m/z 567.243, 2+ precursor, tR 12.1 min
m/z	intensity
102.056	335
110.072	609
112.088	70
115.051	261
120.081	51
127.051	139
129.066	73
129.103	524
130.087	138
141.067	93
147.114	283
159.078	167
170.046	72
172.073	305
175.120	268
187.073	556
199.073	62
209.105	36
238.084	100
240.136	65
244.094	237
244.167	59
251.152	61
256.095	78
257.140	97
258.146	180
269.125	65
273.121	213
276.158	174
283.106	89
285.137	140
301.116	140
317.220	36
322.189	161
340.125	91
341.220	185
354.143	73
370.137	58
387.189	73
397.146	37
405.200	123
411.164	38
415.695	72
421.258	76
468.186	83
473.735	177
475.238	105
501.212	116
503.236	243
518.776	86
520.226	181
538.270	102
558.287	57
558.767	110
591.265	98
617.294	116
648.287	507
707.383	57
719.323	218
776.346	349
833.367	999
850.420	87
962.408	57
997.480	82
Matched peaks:
- E immonium, 102.056
- b(2), 115.051
- int GA, 129.066
- y(1)-H2O, 129.103
- y(1)-NH3, 130.087
- y(1), 147.114
- int GE-CO, 159.078
- b(3), 172.073
- int GE, 187.073
- int GGE, 244.094
- y(2)-H2O, 258.146
- a(4), 273.121
- y(2), 276.158
- b(4)-H2O, 283.106
- b(4), 301.116
- b(5)-H2O, 340.125
- y(3)-H2O, 387.189
- b(6)-H2O, 397.146
- y(3), 405.200
- b(7)-H2O, 468.186
- y(11)-H2O^2, 501.212
- y(4), 520.226
- y(5), 591.265
- y(6), 648.287
- y(7), 719.323
- y(8), 776.346
- y(9), 833.367
- y(10), 962.408
Possible peptides:
1. GGGEGGAGADEEK (confident, 99%)
PTMs: none; Molecular formula: C43H68N14O22; Intensity explained: 62%; Source protein: Inhibin beta A chain (INHBA, P08476); Species: Homo sapiens

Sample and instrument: The sample was prepared from Homo sapiens. Experimental condition: material: cell line; strain: IOSE397. Protease for the digest: trypsin. MS/MS fragmentation: HCD.